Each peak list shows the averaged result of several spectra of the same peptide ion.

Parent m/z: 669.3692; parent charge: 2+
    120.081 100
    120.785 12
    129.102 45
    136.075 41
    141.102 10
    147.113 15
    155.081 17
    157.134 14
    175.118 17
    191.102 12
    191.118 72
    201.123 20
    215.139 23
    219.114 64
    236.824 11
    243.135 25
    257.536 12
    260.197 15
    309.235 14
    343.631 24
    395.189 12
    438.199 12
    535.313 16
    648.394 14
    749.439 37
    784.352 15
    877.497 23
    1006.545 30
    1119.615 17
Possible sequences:
#1 AFLEQTLSSTIK: 0.99
PTMs: none
Elemental formula: C60H100N14O20
Backbone bonds with an ion: 8 of 11
Protein match: Glutathione synthetase (GSS, P48637)
Location: 84-95
Residues the ladder does not order: A1-F2, S8-T10
Annotation: 120.081 -> F immonium; 129.102 -> y1-H2O; 147.113 -> y1; 191.118 -> a2; 201.123 -> internal-LS; 215.139 -> internal-TL; 219.114 -> b2; 243.135 -> internal-LE; 260.197 -> y2; 535.313 -> y5; 648.394 -> y6; 749.439 -> y7; 877.497 -> y8; 1006.545 -> y9; 1119.615 -> y10

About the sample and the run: Species of origin: Homo sapiens. Which fragmentation method? HCD.